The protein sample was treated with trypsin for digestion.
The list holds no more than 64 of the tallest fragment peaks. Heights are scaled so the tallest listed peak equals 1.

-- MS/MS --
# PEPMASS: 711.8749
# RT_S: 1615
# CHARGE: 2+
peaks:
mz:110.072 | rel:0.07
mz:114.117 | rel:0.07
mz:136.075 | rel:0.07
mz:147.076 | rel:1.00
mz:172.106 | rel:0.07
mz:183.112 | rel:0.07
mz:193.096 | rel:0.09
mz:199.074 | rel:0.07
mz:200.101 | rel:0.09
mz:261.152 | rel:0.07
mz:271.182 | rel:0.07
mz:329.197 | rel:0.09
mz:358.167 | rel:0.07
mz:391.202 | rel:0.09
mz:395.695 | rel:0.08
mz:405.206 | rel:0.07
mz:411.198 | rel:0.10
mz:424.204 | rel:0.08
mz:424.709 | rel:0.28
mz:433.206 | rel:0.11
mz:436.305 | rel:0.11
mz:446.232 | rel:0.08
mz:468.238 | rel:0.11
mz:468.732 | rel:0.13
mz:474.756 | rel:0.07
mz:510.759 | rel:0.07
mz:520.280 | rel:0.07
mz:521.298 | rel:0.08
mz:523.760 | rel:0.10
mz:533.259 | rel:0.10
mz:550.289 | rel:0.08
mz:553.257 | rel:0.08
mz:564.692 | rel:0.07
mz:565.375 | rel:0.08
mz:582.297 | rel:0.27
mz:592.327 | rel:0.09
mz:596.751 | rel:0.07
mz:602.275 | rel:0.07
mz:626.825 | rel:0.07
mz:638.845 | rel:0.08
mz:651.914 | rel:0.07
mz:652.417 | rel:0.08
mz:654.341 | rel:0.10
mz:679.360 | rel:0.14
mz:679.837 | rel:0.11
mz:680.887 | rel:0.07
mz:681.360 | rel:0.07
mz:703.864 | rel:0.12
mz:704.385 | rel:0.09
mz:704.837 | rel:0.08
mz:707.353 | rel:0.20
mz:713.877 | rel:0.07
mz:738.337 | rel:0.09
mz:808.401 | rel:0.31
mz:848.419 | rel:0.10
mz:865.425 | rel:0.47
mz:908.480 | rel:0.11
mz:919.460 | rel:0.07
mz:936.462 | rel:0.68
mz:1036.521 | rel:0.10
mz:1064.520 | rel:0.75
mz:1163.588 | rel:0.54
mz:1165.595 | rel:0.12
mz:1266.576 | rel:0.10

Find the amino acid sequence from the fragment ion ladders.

The precursor ion at m/z 711.8749 carries charge 2+, so its neutral mass is 1421.735 Da.

We read the b series from the N-terminus, starting from a proton (1.007):
b2 521.298: +520.291 = a gap that may be Q + Y, after taking off the terminal +229.16 (this step gives no order)
b3 592.327: +71.029 = A
b4 707.353: +115.026 = D
b5 808.401: +101.048 = T
b6 865.425: +57.024 = G
b7 936.462: +71.037 = A
b8 1064.520: +128.058 = Q
b9 1163.588: +99.068 = V
From the final b ion to the full peptide (MH+, water subtracted): 241.14 = a gap that may be L/I + Q (this step gives no order)

These steps get as far as [520.291 Da]ADTGAQV[241.14 Da], leaving the gaps open.

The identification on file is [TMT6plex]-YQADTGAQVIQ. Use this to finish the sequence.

520.291 Da is [TMT6plex]-YQ, whose residues add up to 520.285.
241.14 Da is IQ, whose residues add up to 241.143.
Its calculated mass is 1421.735 Da, and the precursor gives 1421.735.

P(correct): 99%
Peak annotations: y1 = 147.076, b8 = 1064.520, b7 = 936.462, b9 = 1163.588, b6 = 865.425, b5 = 808.401, b4 = 707.353, a4 = 679.360, a8 = 1036.521, int QA = 200.101, b3 = 592.327, b2 = 521.298, int QA-28 = 172.106, imm. Y = 136.075